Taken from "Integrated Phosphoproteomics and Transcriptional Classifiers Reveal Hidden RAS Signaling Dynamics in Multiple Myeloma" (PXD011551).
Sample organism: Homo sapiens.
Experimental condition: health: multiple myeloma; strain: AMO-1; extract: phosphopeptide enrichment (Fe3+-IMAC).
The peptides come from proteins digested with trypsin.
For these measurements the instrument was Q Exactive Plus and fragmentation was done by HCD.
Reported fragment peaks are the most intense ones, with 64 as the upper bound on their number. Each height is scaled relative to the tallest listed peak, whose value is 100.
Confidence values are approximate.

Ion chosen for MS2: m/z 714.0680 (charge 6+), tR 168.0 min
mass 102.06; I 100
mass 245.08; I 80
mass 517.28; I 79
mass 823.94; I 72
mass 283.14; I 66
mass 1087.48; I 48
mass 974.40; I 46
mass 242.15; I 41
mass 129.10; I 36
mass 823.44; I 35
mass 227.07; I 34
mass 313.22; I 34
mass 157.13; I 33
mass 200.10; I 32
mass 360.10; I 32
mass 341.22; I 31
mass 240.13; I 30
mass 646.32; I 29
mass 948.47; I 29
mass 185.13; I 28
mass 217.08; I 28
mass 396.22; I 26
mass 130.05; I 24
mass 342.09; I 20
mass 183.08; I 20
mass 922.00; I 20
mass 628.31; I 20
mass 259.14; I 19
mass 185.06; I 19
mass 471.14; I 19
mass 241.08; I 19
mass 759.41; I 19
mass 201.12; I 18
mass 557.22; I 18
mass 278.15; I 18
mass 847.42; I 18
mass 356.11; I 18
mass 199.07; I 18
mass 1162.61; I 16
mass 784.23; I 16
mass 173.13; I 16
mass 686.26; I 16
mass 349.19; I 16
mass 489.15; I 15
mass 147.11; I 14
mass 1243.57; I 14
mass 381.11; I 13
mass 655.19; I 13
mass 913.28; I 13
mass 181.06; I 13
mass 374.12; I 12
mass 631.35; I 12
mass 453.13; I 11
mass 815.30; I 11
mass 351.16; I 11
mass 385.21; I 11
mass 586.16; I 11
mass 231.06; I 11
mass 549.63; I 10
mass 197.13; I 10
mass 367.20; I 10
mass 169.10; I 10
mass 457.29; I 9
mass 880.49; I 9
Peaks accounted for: {"102.06": "Imm-E", "129.10": "y1-H2O", "147.11": "y1", "240.13": "b2-H2O", "259.14": "y5++", "278.15": "y2", "342.09": "internal EDD-H2O", "349.19": "y3", "356.11": "internal DEE-H2O", "360.10": "internal EDD", "374.12": "internal DEE", "489.15": "internal EEDD", "517.28": "y5", "557.22": "b5-H3PO4", "628.31": "y6-H2O", "646.32": "y6", "655.19": "b5", "686.26": "b6-H3PO4", "759.41": "y7", "784.23": "b6", "815.30": "b7-H3PO4", "913.28": "b7"}
Top candidate: KEDS[+79.9663]DEEEDDDS[+79.9663]EEDEEDDEDEDEDEDEIEPAAMK - strong, 90%
Molecular formula: C158H233N37O96P2S | Calculated monoisotopic mass: 4278.3684 Da | Error: -0.9 ppm | Cleavages seen: 9 of 34 | From protein: Nucleolin (NCL, P19338) | Precursor neutral mass: 4278.364 Da